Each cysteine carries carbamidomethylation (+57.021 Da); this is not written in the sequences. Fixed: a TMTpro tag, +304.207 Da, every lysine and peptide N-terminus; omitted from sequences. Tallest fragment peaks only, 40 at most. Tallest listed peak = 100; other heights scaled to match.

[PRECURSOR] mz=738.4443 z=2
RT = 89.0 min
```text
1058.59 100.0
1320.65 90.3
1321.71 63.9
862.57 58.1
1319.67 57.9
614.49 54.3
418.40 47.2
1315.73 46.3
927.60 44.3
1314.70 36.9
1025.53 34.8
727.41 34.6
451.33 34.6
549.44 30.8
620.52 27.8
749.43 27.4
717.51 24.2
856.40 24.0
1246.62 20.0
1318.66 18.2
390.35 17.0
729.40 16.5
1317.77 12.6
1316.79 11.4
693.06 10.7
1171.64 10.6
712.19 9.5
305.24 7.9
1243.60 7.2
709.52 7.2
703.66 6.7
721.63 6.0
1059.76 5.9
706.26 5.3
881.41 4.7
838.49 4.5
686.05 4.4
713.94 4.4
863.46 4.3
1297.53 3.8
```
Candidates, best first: {"MALEIYK": "80%", "MLAEIYK": "10%"}
Matched peaks, taking the likeliest candidate: 451.33 = y1; 614.49 = y2; 727.41 = y3; 856.40 = y4; 620.52 = b3; 749.43 = b4; 862.57 = b5; 1025.53 = b6; 709.52 = y3-H2O; 838.49 = y4-H2O; 721.63 = a4; 729.40 = precursor-H2O++; 863.46 = b5 isotope

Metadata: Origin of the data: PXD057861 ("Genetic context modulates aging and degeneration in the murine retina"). Derived from Mus musculus. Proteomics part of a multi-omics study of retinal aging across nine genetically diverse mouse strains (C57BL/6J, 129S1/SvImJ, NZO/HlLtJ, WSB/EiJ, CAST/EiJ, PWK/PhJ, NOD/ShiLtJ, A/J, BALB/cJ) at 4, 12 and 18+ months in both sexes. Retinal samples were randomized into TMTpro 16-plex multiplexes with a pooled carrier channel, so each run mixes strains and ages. Conditions of this sample: material: retina; mixed conditions: nine mouse strains at 4, 12 and 18 months, both sexes, plus pooled carrier channel. Proteolysis: trypsin. Setup: Orbitrap Eclipse, CID. MS2 resolution: low (0.5 m/z tolerance).